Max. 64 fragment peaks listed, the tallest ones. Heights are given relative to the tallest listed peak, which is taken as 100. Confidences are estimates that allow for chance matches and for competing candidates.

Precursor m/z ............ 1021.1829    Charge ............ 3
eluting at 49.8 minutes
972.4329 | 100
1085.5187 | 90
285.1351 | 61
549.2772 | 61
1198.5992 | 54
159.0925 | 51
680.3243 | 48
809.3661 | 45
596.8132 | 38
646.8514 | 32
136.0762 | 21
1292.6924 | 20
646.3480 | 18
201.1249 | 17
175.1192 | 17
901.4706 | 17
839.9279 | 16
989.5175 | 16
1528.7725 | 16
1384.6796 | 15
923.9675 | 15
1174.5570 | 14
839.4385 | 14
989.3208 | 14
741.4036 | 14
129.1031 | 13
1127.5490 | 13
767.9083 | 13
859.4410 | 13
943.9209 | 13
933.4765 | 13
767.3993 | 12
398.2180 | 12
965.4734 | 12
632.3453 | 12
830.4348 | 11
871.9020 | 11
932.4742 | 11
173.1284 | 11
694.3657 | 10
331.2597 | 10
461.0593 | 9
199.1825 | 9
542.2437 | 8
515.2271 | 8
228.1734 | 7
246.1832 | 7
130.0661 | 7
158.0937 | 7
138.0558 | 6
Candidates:
* FHLTEIHSLNVLEGSWILYEMPNYR	confident, 99%
Modified residues: none
Elemental formula: C142H209N35O39S
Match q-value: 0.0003
Protein match: Gamma-crystallin B (CRYGB, P07316)
Protein positions: 117-141
Organism: Homo sapiens
Fragment assignments:
972.4329 | 100 = y7+
1085.5187 | 90 = y8+
285.1351 | 61 = b2+
549.2772 | 61 = y4+
1198.5992 | 54 = y9+
159.0925 | 51 = imm. W
680.3243 | 48 = y5+
809.3661 | 45 = y6+
596.8132 | 38 = b10++
646.8514 | 32 = ?
136.0762 | 21 = imm. Y
1292.6924 | 20 = ?
646.3480 | 18 = b11++
201.1249 | 17 = int(SL)
175.1192 | 17 = y1+
901.4706 | 17 = ?
839.9279 | 16 = ?
989.5175 | 16 = ?
1528.7725 | 16 = ?
1384.6796 | 15 = y10+
923.9675 | 15 = b16-NH3++
1174.5570 | 14 = ?
839.4385 | 14 = b15++
989.3208 | 14 = ?
741.4036 | 14 = b6+
129.1031 | 13 = ?
1127.5490 | 13 = ?
767.9083 | 13 = ?
859.4410 | 13 = ?
943.9209 | 13 = ?
933.4765 | 13 = ?
767.3993 | 12 = b13++
398.2180 | 12 = b3+
965.4734 | 12 = b8+
632.3453 | 12 = ?
830.4348 | 11 = b15-H2O++
871.9020 | 11 = ?
932.4742 | 11 = b16++
173.1284 | 11 = int(SL-CO)
694.3657 | 10 = b12-NH3++
331.2597 | 10 = ?
461.0593 | 9 = ?
199.1825 | 9 = ?
542.2437 | 8 = ?
515.2271 | 8 = ?
228.1734 | 7 = ?
246.1832 | 7 = ?
130.0661 | 7 = ?
158.0937 | 7 = y1-NH3+
138.0558 | 6 = ?

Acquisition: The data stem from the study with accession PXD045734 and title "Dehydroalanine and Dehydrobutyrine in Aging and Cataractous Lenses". Source species: Homo sapiens. Sample details: material: lens fiber cells; extract: urea-insoluble fraction. Proteolysis was carried out with trypsin. Which instrument and fragmentation? Q Exactive and HCD.